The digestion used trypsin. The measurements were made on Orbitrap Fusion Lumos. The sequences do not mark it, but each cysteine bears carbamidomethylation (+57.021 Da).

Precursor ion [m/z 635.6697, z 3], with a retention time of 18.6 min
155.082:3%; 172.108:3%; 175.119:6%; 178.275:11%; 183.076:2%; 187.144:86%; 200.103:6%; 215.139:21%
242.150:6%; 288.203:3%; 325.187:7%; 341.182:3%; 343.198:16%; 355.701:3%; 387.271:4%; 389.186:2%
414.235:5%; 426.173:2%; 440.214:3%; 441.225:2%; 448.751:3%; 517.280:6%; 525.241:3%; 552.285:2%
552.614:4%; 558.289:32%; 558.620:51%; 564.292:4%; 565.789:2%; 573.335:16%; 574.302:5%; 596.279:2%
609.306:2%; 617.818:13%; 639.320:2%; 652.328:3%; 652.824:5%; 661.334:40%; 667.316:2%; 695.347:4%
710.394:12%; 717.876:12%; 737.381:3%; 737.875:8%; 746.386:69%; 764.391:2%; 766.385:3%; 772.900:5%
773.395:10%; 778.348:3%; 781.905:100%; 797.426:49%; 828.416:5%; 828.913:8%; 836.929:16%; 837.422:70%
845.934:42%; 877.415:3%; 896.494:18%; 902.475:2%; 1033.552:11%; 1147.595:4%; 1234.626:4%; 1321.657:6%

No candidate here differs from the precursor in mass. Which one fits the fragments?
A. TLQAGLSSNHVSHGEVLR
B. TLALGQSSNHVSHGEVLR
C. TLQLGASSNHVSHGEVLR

A, peptide TLQAGLSSNHVSHGEVLR. Compare the matched b and y ions: 26 for A, 21 for B and 23 for C.

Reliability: confident, 99%
Peak assignments: int QA-CO = 172.108, y1+ = 175.119, a2+ = 187.144, int QA = 200.103, b2+ = 215.139, int LQ = 242.150, y2+ = 288.203, b3-H2O+ = 325.187, b3+ = 343.198, y6++ = 355.701, y3+ = 387.271, b4+ = 414.235, int SSNH = 426.173, y8++ = 448.751, y9++ = 517.280, y16+++ = 564.292, y10-NH3++ = 565.789, y5+ = 573.335, y10++ = 574.302, y11-NH3++ = 609.306, y11++ = 617.818, y12-H2O++ = 652.328, y12-NH3++ = 652.824, y12++ = 661.334, b14++ = 695.347, y6+ = 710.394, y13++ = 717.876, y14-H2O++ = 737.381, y14-NH3++ = 737.875, y14++ = 746.386, y15-H2O++ = 772.900, y15-NH3++ = 773.395, y15++ = 781.905, y7+ = 797.426, y16-H2O++ = 836.929, y16-NH3++ = 837.422, y16++ = 845.934, y8+ = 896.494, y17++ = 902.475, y9+ = 1033.552, y10+ = 1147.595, y11+ = 1234.626, y12+ = 1321.657